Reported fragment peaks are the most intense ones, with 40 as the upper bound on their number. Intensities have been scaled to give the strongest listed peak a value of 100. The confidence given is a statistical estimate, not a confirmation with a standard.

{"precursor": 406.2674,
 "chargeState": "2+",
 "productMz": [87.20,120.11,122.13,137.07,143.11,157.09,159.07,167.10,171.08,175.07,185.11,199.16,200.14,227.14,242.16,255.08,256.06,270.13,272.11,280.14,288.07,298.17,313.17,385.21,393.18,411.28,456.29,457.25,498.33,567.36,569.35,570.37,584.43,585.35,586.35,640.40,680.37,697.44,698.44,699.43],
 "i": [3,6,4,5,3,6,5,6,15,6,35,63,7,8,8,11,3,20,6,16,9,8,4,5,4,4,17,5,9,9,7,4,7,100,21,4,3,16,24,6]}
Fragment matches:
185.11	y1
298.17	y2
411.28	y3
498.33	y4
585.35	y5
698.44	y6
227.14	b2
167.10	y1-H2O
280.14	y2-H2O
393.18	y3-H2O
567.36	y5-H2O
680.37	y6-H2O
199.16	a2
586.35	y5+i
699.43	y6+i
Shortlist:
1) LISSLLR(+10) (prob. 75%)
2) LLSSLLR(+10) (prob. 25%)
The I/L forms fit the peaks equally well.
Measured neutral mass: 810.520 Da

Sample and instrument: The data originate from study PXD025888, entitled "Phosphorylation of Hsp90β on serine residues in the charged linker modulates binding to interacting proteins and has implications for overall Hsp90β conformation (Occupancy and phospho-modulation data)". Sample source (organism): Homo sapiens. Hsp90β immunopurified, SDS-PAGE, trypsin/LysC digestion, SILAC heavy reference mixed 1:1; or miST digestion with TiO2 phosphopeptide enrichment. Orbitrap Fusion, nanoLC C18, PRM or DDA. Analysis was carried out on Orbitrap Fusion. Low-resolution MS/MS; allow 0.5 m/z on fragment masses.